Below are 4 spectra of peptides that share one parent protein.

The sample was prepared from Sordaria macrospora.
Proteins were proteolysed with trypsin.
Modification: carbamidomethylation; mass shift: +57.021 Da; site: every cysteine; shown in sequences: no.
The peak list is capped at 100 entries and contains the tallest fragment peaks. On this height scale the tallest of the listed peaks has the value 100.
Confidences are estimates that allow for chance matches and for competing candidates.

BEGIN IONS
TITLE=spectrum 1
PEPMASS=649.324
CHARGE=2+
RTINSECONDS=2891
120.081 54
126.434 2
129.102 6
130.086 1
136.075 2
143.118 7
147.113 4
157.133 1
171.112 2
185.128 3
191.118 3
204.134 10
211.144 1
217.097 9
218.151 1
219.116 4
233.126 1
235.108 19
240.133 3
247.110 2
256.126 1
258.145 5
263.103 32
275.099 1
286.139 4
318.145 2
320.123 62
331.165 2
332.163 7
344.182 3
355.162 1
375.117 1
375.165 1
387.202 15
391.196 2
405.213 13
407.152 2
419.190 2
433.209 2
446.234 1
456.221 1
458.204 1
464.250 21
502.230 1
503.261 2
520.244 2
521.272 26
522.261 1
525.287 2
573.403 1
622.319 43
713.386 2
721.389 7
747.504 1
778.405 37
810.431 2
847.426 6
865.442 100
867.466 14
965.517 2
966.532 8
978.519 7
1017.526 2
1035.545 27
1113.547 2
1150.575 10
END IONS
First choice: FDGLSGVTGPYGK, probability 99%
Interpreted peaks:
120.081: imm F
129.102: y1-18
130.086: y1-17
136.075: imm Y
143.118: int GL-28
147.113: y1
171.112: int GL
204.134: y2
235.108: a2
240.133: int GLS-18
258.145: int GLS
263.103: b2
286.139: int DGL
318.145: int GPY
320.123: b3
375.165: int GPYG
405.213: a4
419.190: int TGPY
433.209: b4
464.250: y4
502.230: b5-18
520.244: b5
521.272: y5
622.319: y6
721.389: y7
778.405: y8
847.426: y9-18
865.442: y9
978.519: y10
1017.526: y11-18
1035.545: y11
1150.575: y12

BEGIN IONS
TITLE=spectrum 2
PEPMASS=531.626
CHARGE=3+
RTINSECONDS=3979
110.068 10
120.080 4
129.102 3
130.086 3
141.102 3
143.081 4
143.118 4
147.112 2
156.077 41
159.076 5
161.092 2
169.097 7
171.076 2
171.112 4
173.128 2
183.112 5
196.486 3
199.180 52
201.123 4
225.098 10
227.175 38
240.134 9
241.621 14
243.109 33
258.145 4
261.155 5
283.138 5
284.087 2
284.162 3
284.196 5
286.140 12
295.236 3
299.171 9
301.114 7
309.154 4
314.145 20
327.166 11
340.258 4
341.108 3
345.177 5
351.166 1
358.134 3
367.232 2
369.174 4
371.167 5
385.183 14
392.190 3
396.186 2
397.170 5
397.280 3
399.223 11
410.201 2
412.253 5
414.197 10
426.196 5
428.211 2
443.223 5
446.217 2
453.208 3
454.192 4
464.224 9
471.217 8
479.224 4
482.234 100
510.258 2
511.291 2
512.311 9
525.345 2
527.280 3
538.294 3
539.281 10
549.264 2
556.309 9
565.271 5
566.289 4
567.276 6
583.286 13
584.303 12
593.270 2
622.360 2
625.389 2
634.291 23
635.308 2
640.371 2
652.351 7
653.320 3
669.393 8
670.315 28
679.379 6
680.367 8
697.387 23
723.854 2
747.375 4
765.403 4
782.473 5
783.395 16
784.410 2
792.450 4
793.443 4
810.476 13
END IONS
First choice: LLIGQDGILSTPAASH, probability 99%
Interpreted peaks:
141.102: int PA-28
143.081: int AA
143.118: int IG-28
156.077: y1
159.076: int AS
169.097: int PA
171.112: int IG
173.128: int LS-28
183.112: int LS-18
199.180: a2
201.123: int LS
225.098: y2-18
227.175: b2
240.134: int PAA
241.621: y5(2+)
243.109: y2
283.138: y6-18(2+)
284.196: int LIG
286.140: int DGI
299.171: int IGQ
301.114: int GQD
314.145: y3
327.166: int PAAS
340.258: b3
358.134: int GQDG
385.183: y4
397.280: b4
399.223: int DGIL
412.253: int LIGQ
414.197: int IGQD
464.224: y5-18
482.234: y5
565.271: y6-18
583.286: y6
622.360: b6-18
640.371: b6
669.393: a7
670.315: y7
679.379: b7-18
680.367: b7-17
697.387: b7
782.473: a8
783.395: y8
793.443: b8-17
810.476: b8

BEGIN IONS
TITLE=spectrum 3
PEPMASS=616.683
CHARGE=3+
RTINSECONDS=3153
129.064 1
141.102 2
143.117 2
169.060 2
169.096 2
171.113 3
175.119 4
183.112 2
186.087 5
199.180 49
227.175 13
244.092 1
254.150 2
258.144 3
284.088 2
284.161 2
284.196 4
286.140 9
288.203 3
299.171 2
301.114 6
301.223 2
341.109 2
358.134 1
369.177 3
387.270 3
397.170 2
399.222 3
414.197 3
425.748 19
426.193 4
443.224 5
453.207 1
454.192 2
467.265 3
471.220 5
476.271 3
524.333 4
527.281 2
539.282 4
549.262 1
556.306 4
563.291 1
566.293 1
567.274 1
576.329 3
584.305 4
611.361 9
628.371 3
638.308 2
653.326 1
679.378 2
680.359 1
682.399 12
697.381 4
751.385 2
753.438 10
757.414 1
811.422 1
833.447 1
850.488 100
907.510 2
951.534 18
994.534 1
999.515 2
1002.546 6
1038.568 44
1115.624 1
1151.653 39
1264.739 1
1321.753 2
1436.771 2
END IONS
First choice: LIGQDGILSTPAASHVIR, probability 99%
Interpreted peaks:
141.102: int PA-28
143.117: int IG-28
169.096: int PA
171.113: int IG
175.119: y1
186.087: int GQ
199.180: a2
227.175: b2
244.092: int QD
284.196: b3
286.140: int DGI
288.203: y2
299.171: int IGQ
301.114: int GQD
358.134: int GQDG
387.270: y3
399.222: int DGIL
414.197: int IGQD
425.748: y8(2+)
467.265: y9-18(2+)
476.271: y9(2+)
524.333: y4
527.281: b5
556.306: a6
563.291: int PAASHV
566.293: b6-18
567.274: b6-17
576.329: y11(2+)
584.305: b6
611.361: y5
679.378: b7-18
680.359: b7-17
682.399: y6
697.381: b7
753.438: y7
850.488: y8
951.534: y9
1038.568: y10
1151.653: y11
1264.739: y12
1321.753: y13
1436.771: y14

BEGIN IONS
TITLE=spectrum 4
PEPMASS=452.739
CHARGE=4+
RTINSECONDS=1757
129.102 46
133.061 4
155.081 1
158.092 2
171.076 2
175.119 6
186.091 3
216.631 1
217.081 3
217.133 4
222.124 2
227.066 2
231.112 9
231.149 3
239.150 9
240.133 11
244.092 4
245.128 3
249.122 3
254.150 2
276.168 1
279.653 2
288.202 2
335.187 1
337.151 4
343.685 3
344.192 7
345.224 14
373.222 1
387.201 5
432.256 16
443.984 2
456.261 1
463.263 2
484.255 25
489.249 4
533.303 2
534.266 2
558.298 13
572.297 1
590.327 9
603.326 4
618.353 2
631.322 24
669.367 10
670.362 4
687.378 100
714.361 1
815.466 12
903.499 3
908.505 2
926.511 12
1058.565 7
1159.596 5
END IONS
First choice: EFKPFTDQKPGTSGLR, probability 99%
Interpreted peaks:
155.081: int PG
158.092: y1-17
175.119: y1
216.631: y4(2+)
217.081: int TD
217.133: int PF-28
244.092: int DQ
245.128: int PF
249.122: a2
276.168: int FK
288.202: y2
335.187: y7-18(2+)
344.192: y7(2+)
345.224: y3
373.222: int FKP
387.201: y11(3+)
432.256: y4
463.263: y9-18(2+)
484.255: b4-18
533.303: y5
590.327: y6
631.322: b5-18
669.367: y7-18
687.378: y7
815.466: y8
926.511: y9-17
1058.565: y10
1159.596: y11

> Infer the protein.
Phosphoglucomutase (SMACR_04221, A0A8S8ZTC5).

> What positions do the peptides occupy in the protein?
EFKPFTDQKPGTSGLR (7-22), LLIGQDGILSTPAASH (83-98), LIGQDGILSTPAASHVIR (84-101), FDGLSGVTGPYGK (213-225).

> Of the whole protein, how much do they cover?
48 out of 554 residues (9%).